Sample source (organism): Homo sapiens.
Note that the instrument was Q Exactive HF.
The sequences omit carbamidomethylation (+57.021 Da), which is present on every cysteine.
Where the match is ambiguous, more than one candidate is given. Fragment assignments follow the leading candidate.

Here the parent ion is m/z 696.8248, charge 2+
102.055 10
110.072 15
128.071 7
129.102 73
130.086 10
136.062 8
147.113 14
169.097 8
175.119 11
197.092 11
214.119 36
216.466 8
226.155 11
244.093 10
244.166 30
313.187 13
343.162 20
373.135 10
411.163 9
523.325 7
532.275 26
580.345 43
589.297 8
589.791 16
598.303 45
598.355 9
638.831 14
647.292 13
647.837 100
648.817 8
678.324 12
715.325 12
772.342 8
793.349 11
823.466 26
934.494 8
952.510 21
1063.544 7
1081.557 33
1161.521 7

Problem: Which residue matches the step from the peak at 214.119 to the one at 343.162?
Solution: Gap: 129.043 | Match: glutamate (E) | Residue mass: 129.043

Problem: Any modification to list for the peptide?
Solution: Yes. Modification entry: phosphorylation on S10.

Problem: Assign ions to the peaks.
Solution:
147.113: y1+
244.166: y2+
411.163: y3+
678.324: y6+
793.349: y7+
647.292: y11++
214.119: b2+
343.162: b3+
715.325: b6+
772.342: b7+
129.102: y1-H2O+
130.086: y1-NH3+
226.155: y2-H2O+
313.187: y3-H3PO4+
523.325: y5-H3PO4+
580.345: y6-H3PO4+
823.466: y8-H3PO4+
952.510: y9-H3PO4+
1081.557: y10-H3PO4+
1161.521: y10-H2O+
598.303: y11-H3PO4++
197.092: b2-NH3+
647.837: prec-H3PO4++
244.093: internal-NE
373.135: internal-NEE
102.055: imm. E

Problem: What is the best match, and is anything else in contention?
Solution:
* VNEEKDGPIS(ph)PK (very strong)

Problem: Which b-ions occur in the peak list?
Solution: b2, b3, b6 and b7.

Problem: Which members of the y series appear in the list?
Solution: y1, y2, y3, y6, y7 and y11.

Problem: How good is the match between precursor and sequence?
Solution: The calculated m/z equals 696.8240; accordingly, the error equals +1.2 ppm.

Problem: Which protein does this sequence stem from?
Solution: PH-interacting protein (PHIP, Q8WWQ0), residues 902 to 913.